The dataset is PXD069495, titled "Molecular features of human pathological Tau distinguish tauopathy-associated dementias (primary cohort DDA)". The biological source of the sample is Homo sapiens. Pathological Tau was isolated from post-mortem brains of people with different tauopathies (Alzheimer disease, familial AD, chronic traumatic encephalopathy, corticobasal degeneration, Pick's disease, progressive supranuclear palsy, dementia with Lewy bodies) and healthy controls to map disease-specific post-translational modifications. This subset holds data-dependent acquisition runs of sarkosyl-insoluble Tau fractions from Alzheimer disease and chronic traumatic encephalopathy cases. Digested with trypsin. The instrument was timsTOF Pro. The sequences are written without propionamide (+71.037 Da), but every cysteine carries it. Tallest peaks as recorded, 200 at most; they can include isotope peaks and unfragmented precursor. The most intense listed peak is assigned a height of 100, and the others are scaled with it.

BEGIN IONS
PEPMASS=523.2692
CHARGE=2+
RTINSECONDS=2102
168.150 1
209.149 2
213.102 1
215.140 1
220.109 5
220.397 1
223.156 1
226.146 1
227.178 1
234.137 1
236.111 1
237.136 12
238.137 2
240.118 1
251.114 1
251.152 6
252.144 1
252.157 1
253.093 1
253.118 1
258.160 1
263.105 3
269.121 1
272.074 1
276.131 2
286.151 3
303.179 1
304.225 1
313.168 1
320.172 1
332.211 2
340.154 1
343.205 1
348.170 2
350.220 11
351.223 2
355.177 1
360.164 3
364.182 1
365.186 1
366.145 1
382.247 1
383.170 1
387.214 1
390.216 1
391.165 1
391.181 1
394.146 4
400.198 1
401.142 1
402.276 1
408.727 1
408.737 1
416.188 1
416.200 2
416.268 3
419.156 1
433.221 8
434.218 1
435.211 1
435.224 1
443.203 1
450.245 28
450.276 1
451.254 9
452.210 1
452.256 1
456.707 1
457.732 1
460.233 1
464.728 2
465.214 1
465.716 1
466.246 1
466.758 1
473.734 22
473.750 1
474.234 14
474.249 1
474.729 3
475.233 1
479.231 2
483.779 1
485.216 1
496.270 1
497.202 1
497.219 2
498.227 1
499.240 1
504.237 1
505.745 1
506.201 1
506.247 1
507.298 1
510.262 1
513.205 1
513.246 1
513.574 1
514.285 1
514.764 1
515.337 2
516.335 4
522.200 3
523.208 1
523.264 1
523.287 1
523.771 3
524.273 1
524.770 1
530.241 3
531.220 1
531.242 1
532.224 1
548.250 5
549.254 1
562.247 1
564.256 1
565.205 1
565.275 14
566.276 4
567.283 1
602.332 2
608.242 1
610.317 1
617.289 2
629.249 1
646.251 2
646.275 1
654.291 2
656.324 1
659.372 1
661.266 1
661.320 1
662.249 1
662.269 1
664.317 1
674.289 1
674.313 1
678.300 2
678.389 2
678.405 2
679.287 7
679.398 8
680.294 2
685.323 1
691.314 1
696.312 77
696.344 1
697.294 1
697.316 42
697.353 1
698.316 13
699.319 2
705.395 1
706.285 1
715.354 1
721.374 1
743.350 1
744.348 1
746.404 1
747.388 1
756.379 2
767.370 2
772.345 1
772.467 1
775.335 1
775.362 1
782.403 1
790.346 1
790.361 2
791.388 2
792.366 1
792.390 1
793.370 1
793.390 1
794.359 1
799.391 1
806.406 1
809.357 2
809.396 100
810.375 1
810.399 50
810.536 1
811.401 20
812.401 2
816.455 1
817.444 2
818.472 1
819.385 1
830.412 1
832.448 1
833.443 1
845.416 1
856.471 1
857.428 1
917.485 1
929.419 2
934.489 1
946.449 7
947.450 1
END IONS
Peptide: VHIMDFQR
Confidence: very high, 99%
Modifications: none
Calculated mass: 1044.5175 Da
Error: +6.1 ppm
Intensity explained: 72%
Bonds covered: 6 of 7
Organism: Homo sapiens
Measured neutral mass: 1044.524 Da
Fragment annotation: 223.156 internal HI-CO, 237.136 b(2), 238.137 b(2) isotope, 251.152 internal HI, 252.157 internal HI isotope, 263.105 internal DF, 286.151 y(2)-NH3, 303.179 y(2), 332.211 b(3)-H2O, 350.220 b(3), 351.223 b(3) isotope, 394.146 internal MDF, 433.221 y(3)-NH3, 450.245 y(3), 464.728 y(7)-H2O++, 465.214 y(7)-NH3++, 465.716 y(7)-NH3++ isotope, 473.734 y(7)++, 474.234 y(7)++ isotope, 497.219 internal HIMD, 498.227 internal HIMD isotope, 522.200 internal MDFQ, 523.208 internal MDFQ isotope, 523.264 precursor++, 548.250 y(4)-NH3, 549.254 y(4)-NH3 isotope, 565.275 y(4), 566.276 y(4) isotope, 567.283 y(4) 2nd isotope, 678.300 y(5)-H2O, 679.287 y(5)-NH3, 680.294 y(5)-NH3 isotope, 696.312 y(5), 697.316 y(5) isotope, 698.316 y(5) 2nd isotope, 699.319 y(5) 3rd isotope, 743.350 b(6), 791.388 y(6)-H2O, 792.366 y(6)-NH3, 792.390 y(6)-H2O isotope, 793.370 y(6)-NH3 isotope, 809.396 y(6), 810.399 y(6) isotope, 811.401 y(6) 2nd isotope, 812.401 y(6) 3rd isotope, 929.419 y(7)-NH3, 946.449 y(7), 947.450 y(7) isotope